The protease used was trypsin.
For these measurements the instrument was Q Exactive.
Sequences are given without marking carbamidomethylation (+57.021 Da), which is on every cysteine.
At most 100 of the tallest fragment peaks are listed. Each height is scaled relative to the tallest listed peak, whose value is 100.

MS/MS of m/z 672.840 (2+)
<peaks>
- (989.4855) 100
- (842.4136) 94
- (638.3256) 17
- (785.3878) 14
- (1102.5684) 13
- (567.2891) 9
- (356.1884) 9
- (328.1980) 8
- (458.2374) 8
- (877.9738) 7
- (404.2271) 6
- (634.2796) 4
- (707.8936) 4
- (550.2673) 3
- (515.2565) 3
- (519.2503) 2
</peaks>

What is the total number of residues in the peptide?
The peptide has 13 residues.

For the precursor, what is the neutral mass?
From (m/z − 1.00728) × 2 we get 1343.665 Da.

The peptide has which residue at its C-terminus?
R = arginine.

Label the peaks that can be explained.
mz,ion
404.2271,y4
567.2891,y5
638.3256,y6
785.3878,y7
842.4136,y8
989.4855,y9
1102.5684,y10
356.1884,b4
550.2673,y5-17
328.1980,a4

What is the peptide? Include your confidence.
{"GANLFGFAYGTAR": "99%"}

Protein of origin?
Subtilisin-like protease SBT1.3 (SBT1.3, Q9FLI4), residues 242 to 254; it is shared, with other genes numbering 1.

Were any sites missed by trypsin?
Count: 0.